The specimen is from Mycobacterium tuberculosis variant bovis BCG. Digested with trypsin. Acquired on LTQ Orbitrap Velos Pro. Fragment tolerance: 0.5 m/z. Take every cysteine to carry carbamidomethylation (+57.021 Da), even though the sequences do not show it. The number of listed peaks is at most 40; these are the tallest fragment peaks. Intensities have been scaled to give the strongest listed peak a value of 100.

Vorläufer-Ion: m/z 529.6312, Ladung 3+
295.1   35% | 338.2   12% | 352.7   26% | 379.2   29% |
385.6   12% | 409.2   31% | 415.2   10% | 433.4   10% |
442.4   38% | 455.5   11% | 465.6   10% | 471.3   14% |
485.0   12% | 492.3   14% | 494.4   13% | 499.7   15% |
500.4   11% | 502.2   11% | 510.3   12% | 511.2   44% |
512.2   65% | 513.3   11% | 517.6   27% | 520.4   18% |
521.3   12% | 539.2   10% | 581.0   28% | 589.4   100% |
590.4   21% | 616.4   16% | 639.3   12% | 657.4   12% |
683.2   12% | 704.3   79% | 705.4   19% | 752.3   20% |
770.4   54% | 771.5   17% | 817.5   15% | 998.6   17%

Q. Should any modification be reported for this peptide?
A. No, none.

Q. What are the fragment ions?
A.
ion	m/z
y5	589.4
y6	704.3
b7	770.4
b8^2	442.4
y5^2	295.1
y7^2	409.2
y3	379.2
y10^2	581.0
y6^2	352.7
y5+i	590.4
y6+i	705.4
b7+i	771.5
b9	998.6
y11^2	616.4
b9^2	499.7
y7	817.5
y4	492.3
b6-H2O	639.3
b5-H2O	510.3
b3-H2O	338.2
b7^2	385.6
b6	657.4
b8-H2O^2	433.4

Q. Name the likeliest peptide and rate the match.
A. EILATEILDPLGFR, 99%

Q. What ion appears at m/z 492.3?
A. mz=492.3; ion=y4; description=the last 4 residues (LGFR), charge 1+